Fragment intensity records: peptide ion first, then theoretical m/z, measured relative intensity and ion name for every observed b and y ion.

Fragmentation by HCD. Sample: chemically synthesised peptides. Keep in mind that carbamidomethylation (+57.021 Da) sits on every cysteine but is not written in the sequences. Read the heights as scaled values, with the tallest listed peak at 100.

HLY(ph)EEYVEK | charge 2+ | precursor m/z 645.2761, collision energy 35
147.113 (57.0) y1
251.150 (55.0) b2
276.155 (37.0) y2
375.224 (18.0) y3
494.180 (23.0) b3
538.287 (10.0) y4
623.223 (28.0) b4
752.265 (100.0) b5
915.328 (82.0) b6
1014.397 (23.0) b7
1039.402 (16.0) y7
1143.439 (9.0) b8
1152.486 (8.0) y8

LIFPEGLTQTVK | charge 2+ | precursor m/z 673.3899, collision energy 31
147.113 (6.0) y1
227.175 (79.0) b2
246.181 (2.0) y2
347.229 (3.0) y3
374.244 (7.0) b3
475.287 (4.0) y4
486.772 (96.0) y9++
560.306 (61.0) y10++
576.335 (10.0) y5
689.419 (3.0) y6
746.441 (27.0) y7
875.483 (22.0) y8
972.536 (100.0) y9
1119.604 (29.0) y10

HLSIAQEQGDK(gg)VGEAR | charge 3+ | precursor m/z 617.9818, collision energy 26
175.119 (7.0) y1
246.156 (41.0) y2
251.150 (69.0) b2
261.655 (2.0) b5++
325.685 (8.0) b6++
338.182 (8.0) b3
375.199 (8.0) y3
387.217 (16.0) y6++
390.206 (16.0) b7++
432.220 (90.0) y4
444.730 (12.0) y7++
451.266 (17.0) b4
454.235 (3.0) b8++
473.241 (31.0) y8++
482.746 (7.0) b9++
522.303 (41.0) b5
531.289 (59.0) y5
537.270 (18.0) y9++
601.792 (10.0) y10++
650.362 (48.0) b6
661.328 (14.0) b11++
665.821 (8.0) y11++
701.339 (22.0) y12++
710.863 (10.0) b12++
757.882 (8.0) y13++
773.426 (19.0) y6
779.405 (42.0) b7
801.398 (100.0) y14++
803.895 (10.0) b14++
839.413 (3.0) b15++
857.940 (26.0) y15++
888.453 (18.0) y7
907.463 (22.0) b8
945.475 (73.0) y8
964.485 (9.0) b9
1073.533 (23.0) y9
1079.512 (16.0) b10
1202.576 (11.0) y10
1401.672 (2.0) y12

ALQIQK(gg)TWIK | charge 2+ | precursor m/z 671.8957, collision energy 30
147.113 (40.0) y1
185.128 (42.0) b2
260.197 (22.0) y2
313.187 (94.0) b3
426.271 (13.0) b4
446.276 (23.0) y3
459.264 (4.0) y6++
515.806 (6.0) y7++
547.324 (41.0) y4
554.330 (5.0) b5
579.835 (15.0) y8++
636.377 (10.0) y9++
789.462 (56.0) y5
796.468 (6.0) b6
897.515 (4.0) b7
917.520 (88.0) y6
1030.604 (100.0) y7
1083.595 (3.0) b8
1158.663 (35.0) y8
1196.679 (5.0) b9